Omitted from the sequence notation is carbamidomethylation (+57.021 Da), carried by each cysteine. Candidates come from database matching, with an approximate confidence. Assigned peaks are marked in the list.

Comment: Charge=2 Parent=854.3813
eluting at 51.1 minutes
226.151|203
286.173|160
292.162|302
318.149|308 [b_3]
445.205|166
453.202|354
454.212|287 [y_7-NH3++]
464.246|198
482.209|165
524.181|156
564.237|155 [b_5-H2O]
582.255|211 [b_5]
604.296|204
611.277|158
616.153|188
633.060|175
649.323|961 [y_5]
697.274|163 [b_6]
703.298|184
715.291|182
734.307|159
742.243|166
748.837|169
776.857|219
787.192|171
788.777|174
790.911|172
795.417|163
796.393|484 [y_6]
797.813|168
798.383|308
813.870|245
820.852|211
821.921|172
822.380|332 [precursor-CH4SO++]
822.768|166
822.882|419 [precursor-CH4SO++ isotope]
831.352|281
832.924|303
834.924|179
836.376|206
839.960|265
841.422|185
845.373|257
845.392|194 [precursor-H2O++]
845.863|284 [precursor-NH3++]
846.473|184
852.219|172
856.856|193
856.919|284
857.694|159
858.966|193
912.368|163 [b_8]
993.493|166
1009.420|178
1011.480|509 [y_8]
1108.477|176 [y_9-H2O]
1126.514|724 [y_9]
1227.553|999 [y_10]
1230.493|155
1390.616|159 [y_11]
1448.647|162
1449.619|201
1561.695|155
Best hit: M[Oxidation]LGYTDSQFTELMR
Conf.: 80%
Not ruled out: none of these - 20%
Precursor neutral mass: 1706.748 Da

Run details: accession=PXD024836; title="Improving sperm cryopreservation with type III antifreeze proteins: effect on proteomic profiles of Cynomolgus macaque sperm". Conditions of this sample: organism: Macaca fascicularis; material: sperm. For digestion, trypsin was used. Data were collected on timsTOF Pro.